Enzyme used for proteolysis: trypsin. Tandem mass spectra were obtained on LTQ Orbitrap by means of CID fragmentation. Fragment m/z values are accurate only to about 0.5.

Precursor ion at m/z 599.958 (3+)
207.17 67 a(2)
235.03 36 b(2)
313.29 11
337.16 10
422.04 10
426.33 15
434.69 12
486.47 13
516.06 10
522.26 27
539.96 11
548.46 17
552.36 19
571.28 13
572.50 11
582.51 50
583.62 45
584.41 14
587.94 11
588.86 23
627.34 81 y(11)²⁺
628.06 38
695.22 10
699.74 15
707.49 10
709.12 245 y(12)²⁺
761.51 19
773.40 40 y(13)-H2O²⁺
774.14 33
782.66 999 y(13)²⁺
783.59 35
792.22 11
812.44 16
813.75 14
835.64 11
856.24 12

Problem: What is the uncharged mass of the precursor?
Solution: The m/z less the proton mass (1.00728), all multiplied by 3, is 1796.852 Da.

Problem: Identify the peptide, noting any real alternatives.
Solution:
  SFFYSALDENHRPSK (prob. 99%)

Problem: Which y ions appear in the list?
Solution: y11, y12 and y13.